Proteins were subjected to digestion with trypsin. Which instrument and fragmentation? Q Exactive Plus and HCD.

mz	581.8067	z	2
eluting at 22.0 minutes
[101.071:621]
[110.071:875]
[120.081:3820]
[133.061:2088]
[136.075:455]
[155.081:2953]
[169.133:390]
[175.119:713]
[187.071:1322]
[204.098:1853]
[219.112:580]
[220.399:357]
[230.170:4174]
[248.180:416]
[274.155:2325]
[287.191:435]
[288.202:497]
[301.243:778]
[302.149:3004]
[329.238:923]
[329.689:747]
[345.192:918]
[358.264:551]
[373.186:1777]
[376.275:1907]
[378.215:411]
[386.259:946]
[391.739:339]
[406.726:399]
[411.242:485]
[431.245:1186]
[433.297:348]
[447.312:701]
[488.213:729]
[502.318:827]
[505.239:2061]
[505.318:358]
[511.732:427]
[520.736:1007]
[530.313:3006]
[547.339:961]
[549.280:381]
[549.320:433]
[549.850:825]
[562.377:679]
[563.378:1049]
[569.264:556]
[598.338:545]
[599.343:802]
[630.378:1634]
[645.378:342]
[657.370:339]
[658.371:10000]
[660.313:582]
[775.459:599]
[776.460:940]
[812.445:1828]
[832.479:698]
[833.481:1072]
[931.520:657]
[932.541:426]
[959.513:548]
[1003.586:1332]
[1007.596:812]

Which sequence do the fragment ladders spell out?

Precursor at m/z 581.8067 and 2+, hence neutral mass 1161.599 Da.

Reading the y ions from the C-terminus, with water plus a proton (19.018) as the start:
y1 133.061: +114.043 = N
y2 204.098: +71.037 = A
y ion 505.239: +301.141 = a gap that this step does not resolve
Spacing between the final y ion and MH+: 657.37 = a gap that this step does not resolve

Take a proton (1.007) as the start and read the b series from the N-terminus:
b1 287.191: +286.184 = G with the terminal +229.16
b3 431.245: +144.054 = a gap that fits G + S (order open)
b4 530.313: +99.068 = V
b5 658.371: +128.058 = Q
b7 812.445: +154.074 = a gap that fits G + P (order open)
b8 959.513: +147.068 = F
Remainder from the last b ion to MH+ minus water: 185.08 = a gap that fits A + N, or G + Q (order open)

Together the steps give [TMT6plex]-G(144.054 Da)VQ(154.074 Da)FAN, with each open stretch written as its mass.

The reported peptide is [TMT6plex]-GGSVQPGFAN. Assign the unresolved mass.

The gap of 144.054 is GS, calculated 144.053.
The gap of 154.074 is PG, calculated 154.074.
Its calculated mass is 1161.598 Da, and the precursor gives 1161.599.

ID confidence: very high
Fragment ions: 133.061: y1, 204.098: y2, 505.239: y5, 287.191: b1, 431.245: b3, 530.313: b4, 658.371: b5, 812.445: b7, 959.513: b8, 187.071: y2-NH3, 488.213: y5-NH3, 502.318: a4, 630.378: a5, 931.520: a8, 302.149: internal-PGF, 373.186: internal-PGFA, 101.071: imm. Q, 120.081: imm. F, 230.170: intact tag